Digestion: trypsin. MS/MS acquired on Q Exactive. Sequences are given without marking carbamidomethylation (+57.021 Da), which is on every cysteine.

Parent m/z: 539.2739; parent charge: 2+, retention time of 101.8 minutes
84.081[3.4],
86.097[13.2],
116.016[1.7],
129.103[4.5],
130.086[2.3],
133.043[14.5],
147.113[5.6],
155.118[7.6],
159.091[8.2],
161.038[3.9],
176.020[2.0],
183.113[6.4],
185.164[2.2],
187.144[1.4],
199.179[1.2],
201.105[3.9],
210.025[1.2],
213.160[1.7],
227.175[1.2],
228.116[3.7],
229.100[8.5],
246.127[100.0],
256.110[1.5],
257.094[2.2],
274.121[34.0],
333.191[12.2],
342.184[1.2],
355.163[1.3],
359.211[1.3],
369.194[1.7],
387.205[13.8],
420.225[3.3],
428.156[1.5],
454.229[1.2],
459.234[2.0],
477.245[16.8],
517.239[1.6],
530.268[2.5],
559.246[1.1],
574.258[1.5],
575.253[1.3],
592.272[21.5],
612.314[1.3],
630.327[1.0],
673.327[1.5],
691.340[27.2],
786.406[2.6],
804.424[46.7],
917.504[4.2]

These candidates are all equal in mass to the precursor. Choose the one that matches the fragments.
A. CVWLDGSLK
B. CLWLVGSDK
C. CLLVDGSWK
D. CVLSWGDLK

C.

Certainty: 99%
Peak annotations:
  84.081 Imm-K-NH3
  86.097 Imm-L/I
  129.103 y1-H2O
  130.086 y1-NH3
  133.043 a1
  147.113 y1
  159.091 Imm-W
  185.164 int(LV-CO)
  199.179 int(LL-CO)
  213.160 int(LV)
  227.175 int(LL)
  246.127 a2
  256.110 b2-H2O
  274.121 b2
  333.191 y2
  359.211 a3
  369.194 b3-H2O
  387.205 b3
  420.225 y3
  459.234 y4-H2O
  477.245 y4
  530.268 precursor-H2O++
  574.258 y5-H2O
  592.272 y5
  673.327 y6-H2O
  691.340 y6
  786.406 y7-H2O
  804.424 y7
  917.504 y8